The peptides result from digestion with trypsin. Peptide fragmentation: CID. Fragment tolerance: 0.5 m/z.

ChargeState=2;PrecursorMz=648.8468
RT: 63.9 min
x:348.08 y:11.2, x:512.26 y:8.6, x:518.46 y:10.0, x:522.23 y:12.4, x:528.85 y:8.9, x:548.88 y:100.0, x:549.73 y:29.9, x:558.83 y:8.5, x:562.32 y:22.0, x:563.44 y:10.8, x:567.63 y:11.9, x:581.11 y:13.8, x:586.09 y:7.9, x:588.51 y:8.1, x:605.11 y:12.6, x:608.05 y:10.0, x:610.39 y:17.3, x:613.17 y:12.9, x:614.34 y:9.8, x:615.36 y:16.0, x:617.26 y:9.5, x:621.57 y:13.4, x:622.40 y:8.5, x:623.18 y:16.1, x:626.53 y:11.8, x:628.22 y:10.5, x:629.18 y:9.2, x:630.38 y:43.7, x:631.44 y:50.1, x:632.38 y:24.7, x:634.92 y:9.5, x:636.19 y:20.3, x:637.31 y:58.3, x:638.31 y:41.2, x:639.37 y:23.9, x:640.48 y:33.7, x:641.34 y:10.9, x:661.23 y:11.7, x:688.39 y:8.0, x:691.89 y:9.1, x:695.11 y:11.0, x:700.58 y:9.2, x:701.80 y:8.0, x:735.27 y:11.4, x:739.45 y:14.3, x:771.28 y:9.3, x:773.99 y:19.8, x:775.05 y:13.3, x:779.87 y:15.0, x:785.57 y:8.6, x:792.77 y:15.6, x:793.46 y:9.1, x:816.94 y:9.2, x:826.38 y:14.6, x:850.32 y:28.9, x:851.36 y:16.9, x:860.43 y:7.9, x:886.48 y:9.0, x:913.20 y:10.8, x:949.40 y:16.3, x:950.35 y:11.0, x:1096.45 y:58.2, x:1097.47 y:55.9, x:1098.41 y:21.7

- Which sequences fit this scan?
  1. TVFVDNVDFLK - high

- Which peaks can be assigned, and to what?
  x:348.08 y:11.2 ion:b3+, x:512.26 y:8.6 ion:unknown, x:518.46 y:10.0 ion:unknown, x:522.23 y:12.4 ion:y4+, x:528.85 y:8.9 ion:unknown, x:548.88 y:100.0 ion:y9++, x:549.73 y:29.9 ion:unknown, x:558.83 y:8.5 ion:unknown, x:562.32 y:22.0 ion:b5+, x:563.44 y:10.8 ion:b5+ iso1, x:567.63 y:11.9 ion:unknown, x:581.11 y:13.8 ion:unknown, x:586.09 y:7.9 ion:unknown, x:588.51 y:8.1 ion:unknown, x:605.11 y:12.6 ion:unknown, x:608.05 y:10.0 ion:unknown, x:610.39 y:17.3 ion:unknown, x:613.17 y:12.9 ion:unknown, x:614.34 y:9.8 ion:unknown, x:615.36 y:16.0 ion:unknown, x:617.26 y:9.5 ion:unknown, x:621.57 y:13.4 ion:unknown, x:622.40 y:8.5 ion:unknown, x:623.18 y:16.1 ion:unknown, x:626.53 y:11.8 ion:unknown, x:628.22 y:10.5 ion:unknown, x:629.18 y:9.2 ion:unknown, x:630.38 y:43.7 ion:unknown, x:631.44 y:50.1 ion:unknown, x:632.38 y:24.7 ion:unknown, x:634.92 y:9.5 ion:unknown, x:636.19 y:20.3 ion:unknown, x:637.31 y:58.3 ion:unknown, x:638.31 y:41.2 ion:unknown, x:639.37 y:23.9 ion:unknown, x:640.48 y:33.7 ion:unknown, x:641.34 y:10.9 ion:unknown, x:661.23 y:11.7 ion:unknown, x:688.39 y:8.0 ion:unknown, x:691.89 y:9.1 ion:unknown, x:695.11 y:11.0 ion:unknown, x:700.58 y:9.2 ion:unknown, x:701.80 y:8.0 ion:unknown, x:735.27 y:11.4 ion:y6+, x:739.45 y:14.3 ion:unknown, x:771.28 y:9.3 ion:unknown, x:773.99 y:19.8 ion:unknown, x:775.05 y:13.3 ion:unknown, x:779.87 y:15.0 ion:unknown, x:785.57 y:8.6 ion:unknown, x:792.77 y:15.6 ion:unknown, x:793.46 y:9.1 ion:unknown, x:816.94 y:9.2 ion:unknown, x:826.38 y:14.6 ion:unknown, x:850.32 y:28.9 ion:y7+, x:851.36 y:16.9 ion:y7+ iso1, x:860.43 y:7.9 ion:unknown, x:886.48 y:9.0 ion:unknown, x:913.20 y:10.8 ion:unknown, x:949.40 y:16.3 ion:y8+, x:950.35 y:11.0 ion:y8+ iso1, x:1096.45 y:58.2 ion:y9+, x:1097.47 y:55.9 ion:unknown, x:1098.41 y:21.7 ion:unknown

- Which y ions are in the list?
  y4, y6, y7, y8 and y9.

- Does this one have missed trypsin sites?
  No, none.